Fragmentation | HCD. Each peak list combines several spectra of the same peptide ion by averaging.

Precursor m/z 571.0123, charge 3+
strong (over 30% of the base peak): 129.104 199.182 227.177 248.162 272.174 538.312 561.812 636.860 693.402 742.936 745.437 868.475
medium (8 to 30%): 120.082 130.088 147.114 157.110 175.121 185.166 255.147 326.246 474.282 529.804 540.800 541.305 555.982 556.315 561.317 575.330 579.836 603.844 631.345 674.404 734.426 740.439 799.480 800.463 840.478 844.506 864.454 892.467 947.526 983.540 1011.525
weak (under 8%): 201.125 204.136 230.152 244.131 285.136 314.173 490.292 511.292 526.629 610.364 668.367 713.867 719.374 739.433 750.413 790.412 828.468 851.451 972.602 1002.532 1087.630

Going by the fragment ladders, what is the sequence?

Precursor m/z = 571.0123, charge = 3+, neutral mass = 1710.015 Da.

The y series goes from the C-terminus, and its starting value is water plus a proton (19.018):
y1 175.121: +156.103 = R
y ion 474.282: +299.161 = possibly L/I + W
y ion 575.330: +101.048 = T
y ion 674.404: +99.074 = V
y ion 745.437: +71.033 = A
y ion 844.506: +99.069 = V
y ion 972.602: +128.096 = K
y ion 1087.630: +115.028 = D
Step from the final y ion to the whole peptide (MH+): 623.39 = a gap (residues unknown)

b ladder as read from the N-terminus, with a proton (1.007) as the base:
b2 227.177: +226.170 = tentatively L/I + L/I
b3 326.246: +99.069 = V

Given the precursor mass, the b ion at 326.246 and the y ion at 1087.630 break bonds that are 298.15 apart: a gap (residues unknown)

These steps get as far as (226.170 Da)V(298.15 Da)DKVAVT(299.161 Da)R, leaving the gaps open.

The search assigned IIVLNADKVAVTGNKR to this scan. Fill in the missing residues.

226.170: II, 226.168 by calculation
298.15: LNA, 298.164 by calculation
299.161: GNK, 299.159 by calculation
Calculated mass 1710.015 Da; observed 1710.015 Da.

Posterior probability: 99%
Explained peaks: 175.121 [y1]; 474.282 [y4]; 575.330 [y5]; 674.404 [y6]; 745.437 [y7]; 844.506 [y8]; 972.602 [y9]; 1087.630 [y10]; 579.836 [y11(2+)]; 636.860 [y12(2+)]; 693.402 [y13(2+)]; 742.936 [y14(2+)]; 799.480 [y15(2+)]; 227.177 [b2]; 326.246 [b3]; 157.110 [y1-H2O]; 734.426 [y14-NH3(2+)]; 199.182 [a2]